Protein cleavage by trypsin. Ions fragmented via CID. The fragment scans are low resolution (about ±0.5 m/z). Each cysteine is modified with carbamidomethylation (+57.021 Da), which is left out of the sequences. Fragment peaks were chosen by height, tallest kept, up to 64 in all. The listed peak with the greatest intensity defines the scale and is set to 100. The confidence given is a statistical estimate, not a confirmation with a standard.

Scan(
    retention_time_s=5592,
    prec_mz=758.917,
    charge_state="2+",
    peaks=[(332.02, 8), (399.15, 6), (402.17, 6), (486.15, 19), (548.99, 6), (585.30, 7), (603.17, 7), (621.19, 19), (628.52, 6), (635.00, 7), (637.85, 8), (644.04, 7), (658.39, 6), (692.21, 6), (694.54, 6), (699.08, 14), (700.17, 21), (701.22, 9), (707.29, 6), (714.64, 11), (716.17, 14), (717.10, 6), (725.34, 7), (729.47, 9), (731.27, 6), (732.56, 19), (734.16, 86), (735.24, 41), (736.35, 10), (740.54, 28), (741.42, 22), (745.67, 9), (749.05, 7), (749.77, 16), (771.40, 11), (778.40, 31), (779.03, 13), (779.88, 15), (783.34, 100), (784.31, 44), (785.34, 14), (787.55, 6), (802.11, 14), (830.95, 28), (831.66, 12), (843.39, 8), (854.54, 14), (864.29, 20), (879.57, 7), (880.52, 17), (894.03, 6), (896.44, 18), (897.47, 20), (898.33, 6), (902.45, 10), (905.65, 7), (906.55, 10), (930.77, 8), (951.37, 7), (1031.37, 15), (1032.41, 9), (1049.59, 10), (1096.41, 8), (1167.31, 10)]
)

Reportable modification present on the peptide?
Negative.

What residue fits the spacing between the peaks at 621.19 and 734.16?
Difference 112.97, in line with leucine or isoleucine (L/I) (residue mass 113.08).

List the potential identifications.
- DYAASLLPSLSPALV [almost certain, 99%]

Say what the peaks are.
399.15 is y4; 486.15 is y5; 783.34 is y8; 896.44 is y9; 1096.41 is y11; 621.19 is b6; 734.16 is b7; 1031.37 is b10; 332.02 is b3-18; 603.17 is b6-18; 716.17 is b7-18; 749.77 is p-18^2+; 717.10 is b7-18 M+1; 735.24 is b7 M+1; 784.31 is y8 M+1; 1032.41 is b10 M+1

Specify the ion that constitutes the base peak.
It is y8 at m/z 783.34: the last 8 residues (PSLSPALV), charge 1+.

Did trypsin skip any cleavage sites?
Missed sites: 0.

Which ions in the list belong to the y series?
y4, y5, y8, y9 and y11.

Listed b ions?
b6, b7 and b10.